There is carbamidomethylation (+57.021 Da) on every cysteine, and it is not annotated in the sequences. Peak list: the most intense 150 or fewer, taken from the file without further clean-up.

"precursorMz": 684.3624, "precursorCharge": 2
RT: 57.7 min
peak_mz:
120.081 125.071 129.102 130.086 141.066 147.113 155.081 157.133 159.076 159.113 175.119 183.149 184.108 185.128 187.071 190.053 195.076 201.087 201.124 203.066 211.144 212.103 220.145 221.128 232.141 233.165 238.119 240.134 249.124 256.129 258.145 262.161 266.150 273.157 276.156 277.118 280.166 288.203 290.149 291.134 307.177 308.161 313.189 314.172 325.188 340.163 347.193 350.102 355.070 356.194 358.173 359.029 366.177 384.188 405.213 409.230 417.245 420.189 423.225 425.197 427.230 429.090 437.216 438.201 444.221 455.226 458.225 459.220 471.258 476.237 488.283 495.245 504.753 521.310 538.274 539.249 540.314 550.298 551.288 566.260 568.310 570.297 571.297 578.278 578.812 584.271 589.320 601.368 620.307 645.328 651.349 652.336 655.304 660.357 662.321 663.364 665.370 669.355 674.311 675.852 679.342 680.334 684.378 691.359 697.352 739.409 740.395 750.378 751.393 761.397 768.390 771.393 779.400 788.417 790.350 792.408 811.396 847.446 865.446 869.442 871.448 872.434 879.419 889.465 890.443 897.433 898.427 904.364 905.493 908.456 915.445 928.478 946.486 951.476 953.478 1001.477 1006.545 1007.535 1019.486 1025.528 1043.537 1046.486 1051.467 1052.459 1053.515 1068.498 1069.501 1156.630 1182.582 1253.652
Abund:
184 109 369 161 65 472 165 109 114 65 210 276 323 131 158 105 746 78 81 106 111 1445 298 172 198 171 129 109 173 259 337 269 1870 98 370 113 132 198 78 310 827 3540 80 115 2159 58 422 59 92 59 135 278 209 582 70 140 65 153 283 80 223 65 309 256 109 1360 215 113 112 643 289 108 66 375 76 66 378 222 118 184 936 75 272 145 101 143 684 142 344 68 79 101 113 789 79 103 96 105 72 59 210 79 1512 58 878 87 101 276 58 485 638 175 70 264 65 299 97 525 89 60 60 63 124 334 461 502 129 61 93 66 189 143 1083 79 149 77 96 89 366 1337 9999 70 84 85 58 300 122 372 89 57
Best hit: NPLPGTQAIEAEK
Estimated confidence: secure
Other candidates: n/a
Modifications: none | Mass error: +0.7 ppm | Share of listed intensity explained: 62% | Bond coverage: 11 of 12 | Stretches of unproven order: N1-P2
Ion assignments:
m/z 129.102: y1-H2O
m/z 130.086: y1-NH3
m/z 141.066: internal-GT-H2O
m/z 147.113: y1
m/z 155.081: internal-PG
m/z 157.133: internal-AI-CO
m/z 159.076: internal-GT
m/z 183.149: internal-PL-CO
m/z 184.108: a2
m/z 185.128: internal-AI
m/z 195.076: b2-NH3
m/z 201.087: internal-EA
m/z 211.144: internal-PL
m/z 212.103: b2
m/z 238.119: internal-PGT-H2O
m/z 256.129: internal-PGT
m/z 258.145: y2-H2O
m/z 276.156: y2
m/z 307.177: b3-H2O
m/z 308.161: b3-NH3
m/z 313.189: internal-QAI
m/z 314.172: internal-AIE
m/z 325.188: b3
m/z 347.193: y3
m/z 358.173: internal-GTQA
m/z 384.188: internal-PGTQ
m/z 405.213: b4-NH3
m/z 455.226: internal-PGTQA
m/z 458.225: y4-H2O
m/z 476.237: y4
m/z 568.310: internal-PGTQAI
m/z 570.297: y11-NH3 2+
m/z 578.812: y11 2+
m/z 589.320: y5
m/z 660.357: y6
m/z 675.852: parent-NH3 2+
m/z 761.397: b8-H2O
m/z 771.393: y7-NH3
m/z 779.400: b8
m/z 788.417: y7
m/z 871.448: y8-H2O
m/z 872.434: y8-NH3
m/z 889.465: y8
m/z 928.478: y9-H2O
m/z 946.486: y9
m/z 1025.528: y10-H2O
m/z 1043.537: y10
m/z 1156.630: y11
Probable second peptide in the scan: SDM[+15.9949]EECIAELR, 2+, precursor 684.79. Ions: y1 175.119, b2 203.066, y2 288.203, b3 350.102, y3 417.245, y4 488.283, y5 601.368, y7 890.443, y8 1019.486

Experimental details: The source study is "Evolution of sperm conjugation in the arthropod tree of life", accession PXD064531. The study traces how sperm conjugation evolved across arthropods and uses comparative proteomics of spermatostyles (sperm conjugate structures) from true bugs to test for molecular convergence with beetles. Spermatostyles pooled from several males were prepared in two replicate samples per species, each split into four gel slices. Conditions of this sample: organism: Cuerna striata; material: spermatostyles (pooled from several males); extract: SDS-PAGE gel slice, in-gel tryptic digest; fraction: gel slice 4. The digestion used trypsin. Run on Orbitrap Fusion Lumos.